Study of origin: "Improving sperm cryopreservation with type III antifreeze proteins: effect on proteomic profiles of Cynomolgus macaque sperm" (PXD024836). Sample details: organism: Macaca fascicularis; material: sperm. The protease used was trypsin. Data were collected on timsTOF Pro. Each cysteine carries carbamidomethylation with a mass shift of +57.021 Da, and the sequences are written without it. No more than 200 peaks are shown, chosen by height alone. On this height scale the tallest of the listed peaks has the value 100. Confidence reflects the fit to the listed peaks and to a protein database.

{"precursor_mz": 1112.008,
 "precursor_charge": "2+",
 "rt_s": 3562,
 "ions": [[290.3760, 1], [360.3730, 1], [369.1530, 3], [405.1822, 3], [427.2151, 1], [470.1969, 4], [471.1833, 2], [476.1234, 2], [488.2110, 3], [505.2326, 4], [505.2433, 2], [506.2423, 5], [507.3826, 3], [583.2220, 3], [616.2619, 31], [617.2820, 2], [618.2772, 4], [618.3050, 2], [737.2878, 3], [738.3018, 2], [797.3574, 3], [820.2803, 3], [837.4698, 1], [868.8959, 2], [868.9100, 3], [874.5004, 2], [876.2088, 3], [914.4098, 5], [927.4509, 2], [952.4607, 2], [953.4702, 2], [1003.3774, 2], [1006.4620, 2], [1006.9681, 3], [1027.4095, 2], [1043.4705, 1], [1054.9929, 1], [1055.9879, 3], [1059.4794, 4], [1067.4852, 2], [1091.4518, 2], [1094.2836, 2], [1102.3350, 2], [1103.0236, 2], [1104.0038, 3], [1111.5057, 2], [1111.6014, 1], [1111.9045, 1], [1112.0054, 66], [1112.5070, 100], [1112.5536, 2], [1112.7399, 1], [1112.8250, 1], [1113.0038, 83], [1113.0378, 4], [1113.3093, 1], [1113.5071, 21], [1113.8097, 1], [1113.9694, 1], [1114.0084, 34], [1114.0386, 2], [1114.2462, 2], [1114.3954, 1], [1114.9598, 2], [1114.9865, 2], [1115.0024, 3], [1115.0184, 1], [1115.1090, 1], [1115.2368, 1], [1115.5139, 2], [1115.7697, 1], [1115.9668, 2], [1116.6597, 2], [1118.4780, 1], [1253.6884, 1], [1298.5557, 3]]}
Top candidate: DPFQQPTLDNDDSYLGELR
Confidence: strong, 90%
Next best: n/a
Mods: none
Backbone bonds with an ion: 5 of 18
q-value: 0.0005
Explained peaks: 427.2151 internal PTLD, 470.1969 b4-H2O, 471.1833 b4-NH3, 488.2110 b4, 616.2619 b5, 927.4509 b8, 952.4607 y8, 1067.4852 y9, 1112.0054 parent^2, 1112.5070 parent^2+i